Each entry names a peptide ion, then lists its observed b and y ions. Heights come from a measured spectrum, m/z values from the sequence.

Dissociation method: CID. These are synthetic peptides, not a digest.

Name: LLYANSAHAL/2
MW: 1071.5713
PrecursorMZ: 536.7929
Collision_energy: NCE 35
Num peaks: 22
203.139 2 y2
227.175 28 b2
306.659 1 y6++
340.198 5 y3
342.177 1 y7++
390.239 15 b3
411.235 7 y4
423.709 32 y8++
435.727 1 b8++
461.276 16 b4
471.246 26 b9++
480.251 12 y9++
498.267 8 y5
575.319 3 b5
612.310 17 y6
662.351 3 b6
683.347 23 y7
733.388 2 b7
846.410 100 y8
870.447 2 b8
941.484 5 b9
959.495 3 y9

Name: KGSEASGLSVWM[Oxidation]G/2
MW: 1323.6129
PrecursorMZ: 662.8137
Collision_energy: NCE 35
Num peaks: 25
186.124 1 b2
223.075 11 y2
273.156 1 b3
309.148 2 b7++
402.198 4 b4
409.154 37 y3
409.206 37 b9++
473.235 5 b5
508.222 11 y4
551.780 7 b11++
560.267 17 b6
595.254 24 y5
617.289 22 b7
625.298 100 b12++
708.339 4 y6
730.373 29 b8
765.360 7 y7
817.405 12 b9
852.392 5 y8
916.473 53 b10
923.429 3 y9
1052.472 1 y10
1102.553 27 b11
1139.504 6 y11
1196.525 20 y12

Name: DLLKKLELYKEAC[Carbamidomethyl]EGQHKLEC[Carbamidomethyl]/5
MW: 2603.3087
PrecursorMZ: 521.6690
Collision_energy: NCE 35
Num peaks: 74
179.048 57 y1
200.136 3 b5+++
229.118 47 b2
229.448 47 y5+++
235.652 2 b4++
272.134 2 y6+++
275.139 1 y4++
291.141 3 y7+++
299.700 2 b5++
308.091 7 y2
318.539 2 b8+++
342.202 16 b3
343.668 27 y5++
356.242 8 b6++
387.499 5 y9+++
407.697 7 y6++
411.178 6 y10+++
415.592 15 b10+++
420.763 4 b7++
421.175 17 y3
436.208 40 y7++
454.192 10 y11+++
470.297 8 b4
477.305 25 b8++
496.891 30 y12+++
500.729 17 y8++
535.629 10 b13+++
549.270 49 y4
551.245 57 y13+++
558.837 15 b9++
578.643 40 b14+++
580.745 33 y9++
588.940 100 y14+++
597.650 31 b15+++
598.392 75 b5
616.263 37 y10++
622.884 21 b10++
631.954 45 y15+++
640.336 14 b16+++
669.648 23 y16+++
680.785 40 y11++
686.023 79 b17+++
686.329 79 y5
687.406 26 b11++
711.476 6 b6
722.924 11 b12++
728.721 26 b18+++
744.832 19 y12++
755.045 21 y18+++
802.939 4 b13++
809.430 3 b20+++
814.388 5 y6
826.364 12 y13++
830.435 2 y20+++
840.519 6 b7
867.461 11 b14++
871.409 6 y7
882.906 3 y14++
895.971 9 b15++
947.427 5 y15++
953.603 3 b8
960.001 9 b16++
1000.452 2 y8
1003.969 6 y16++
1028.530 4 b17++
1116.666 3 b9
1132.064 1 y18++
1160.482 1 y9
1188.606 1 y19++
1213.641 1 b20++
1231.519 1 y10
1244.761 1 b10
1360.562 1 y11
1444.841 1 b12

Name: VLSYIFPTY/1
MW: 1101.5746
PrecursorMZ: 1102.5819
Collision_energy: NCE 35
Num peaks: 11
380.182 24 y3
463.255 4 b4
527.250 73 y4
576.339 11 b5
640.334 7 y5
723.408 100 b6
803.397 6 y6
820.460 6 b7
890.429 6 y7
921.508 23 b8
1003.513 1 y8

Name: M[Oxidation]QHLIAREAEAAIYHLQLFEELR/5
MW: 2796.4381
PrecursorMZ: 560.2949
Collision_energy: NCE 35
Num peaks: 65
175.119 2 y1
207.084 1 b3++
209.126 1 y3++
273.648 1 y4++
276.101 1 b2
288.203 11 y2
289.494 1 b7+++
320.168 1 b5++
347.182 7 y5++
356.187 1 b9+++
395.552 1 y9+++
399.201 5 b10+++
403.724 2 y6++
413.160 2 b3
417.246 17 y3
422.880 5 b11+++
433.737 1 b7++
446.559 4 b12+++
449.907 1 y10+++
467.753 1 y7++
484.254 1 b13+++
487.601 5 y11+++
498.258 4 b8++
511.280 3 y12+++
524.295 2 y8++
526.244 2 b4
533.777 1 b9++
546.288 54 y4
584.295 4 b15+++
592.825 1 y9++
598.298 11 b10++
601.653 1 y15+++
621.989 3 b16+++
633.817 27 b11++
639.328 1 b5
664.676 57 b17+++
669.335 20 b12++
674.356 19 y10++
693.357 19 y5
696.701 7 y17+++
702.370 100 b18+++
710.365 1 b6
720.380 12 y18+++
725.877 3 b13++
730.898 17 y11++
751.393 7 b19+++
758.074 5 y19+++
766.417 6 y12++
795.769 1 y20+++
801.936 3 y13++
806.441 3 y6
807.409 3 b14++
837.421 1 b21+++
866.457 1 y14++
866.466 1 b7
901.975 1 y15++
932.480 2 b16++
934.499 1 y7
966.497 1 y16++
996.510 11 b17++
1047.583 1 y8
1053.052 6 b18++
1184.642 1 y9
1255.628 1 b21++
1337.663 1 b12

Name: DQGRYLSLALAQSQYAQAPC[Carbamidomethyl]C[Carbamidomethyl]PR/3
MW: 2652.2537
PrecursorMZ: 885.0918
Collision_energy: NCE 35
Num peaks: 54
272.172 2 y2
296.620 1 y4++
301.114 1 b3
310.643 1 b5++
345.147 1 y5++
367.185 1 b6++
432.202 2 y3
444.694 1 y7++
457.215 1 b4
467.243 1 b8++
480.213 1 y8++
502.762 1 b9++
559.304 1 b10++
592.233 1 y4
594.822 2 b11++
620.279 1 b5
658.852 2 b12++
669.290 2 y11++
689.286 98 y5
702.367 3 b13++
733.319 4 y12++
733.363 4 b6
760.323 25 y6
766.397 3 b14++
768.838 2 y13++
820.395 1 b7
825.380 3 y14++
847.928 17 b15++
860.898 5 y15++
888.381 1 y7
917.440 5 y16++
933.479 4 b8
947.476 22 b17++
959.419 11 y8
982.995 100 b18++
1004.516 4 b9
1031.521 1 b19++
1099.030 1 y19++
1111.537 6 b20++
1117.600 4 b10
1122.482 6 y9
1188.637 3 b11
1191.552 12 b21++
1205.591 1 y21++
1240.078 1 b22++
1250.541 2 y10
1316.696 2 b12
1337.573 2 y11
1403.728 1 b13
1465.631 1 y12
1531.786 1 b14
1536.668 1 y13
1694.850 1 b15
1833.873 1 y16

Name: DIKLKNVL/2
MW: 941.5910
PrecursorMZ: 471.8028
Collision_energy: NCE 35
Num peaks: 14
229.118 13 b2
231.170 4 y2
299.700 1 b5++
345.213 2 y3
356.721 2 b6++
357.747 55 y6++
406.255 20 b7++
414.289 100 y7++
586.392 30 y5
598.392 7 b5
712.435 4 b6
714.487 31 y6
811.504 6 b7
827.571 1 y7

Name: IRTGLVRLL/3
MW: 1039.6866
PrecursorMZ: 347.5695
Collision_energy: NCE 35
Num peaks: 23
132.102 5 y1
186.124 1 b3++
214.634 4 b4++
245.186 6 y2
250.681 47 y4++
270.192 16 b2
271.176 56 b5++
307.223 20 y5++
320.711 29 b6++
335.734 2 y6++
371.240 2 b3
386.258 9 y7++
398.761 11 b7++
401.287 63 y3
428.262 27 b4
455.303 35 b8++
464.309 21 y8++
500.355 100 y4
541.346 43 b5
613.440 3 y5
640.414 1 b6
670.461 1 y6
771.509 1 y7

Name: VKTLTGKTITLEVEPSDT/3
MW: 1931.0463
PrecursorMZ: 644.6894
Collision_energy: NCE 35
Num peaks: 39
221.655 1 b4++
228.171 2 b2
235.092 2 y2
272.179 1 b5++
322.124 1 y3
329.218 1 b3
415.261 1 b8++
419.177 20 y4
442.302 1 b4
471.803 4 b9++
522.327 4 b10++
543.350 2 b5
548.220 3 y5
578.869 8 b11++
600.372 1 b6
643.390 1 b12++
692.924 12 b13++
695.359 1 y13++
728.466 1 b7
745.883 1 y14++
757.445 100 b14++
776.331 1 y7
802.425 1 y15++
805.972 3 b15++
829.514 1 b8
849.488 29 b16++
852.949 1 y16++
889.415 1 y8
907.001 60 b17++
916.996 1 y17++
942.598 1 b9
990.463 1 y9
1043.646 1 b10
1103.547 1 y10
1156.730 1 b11
1204.594 1 y11
1285.773 1 b12
1384.841 1 b13
1513.884 1 b14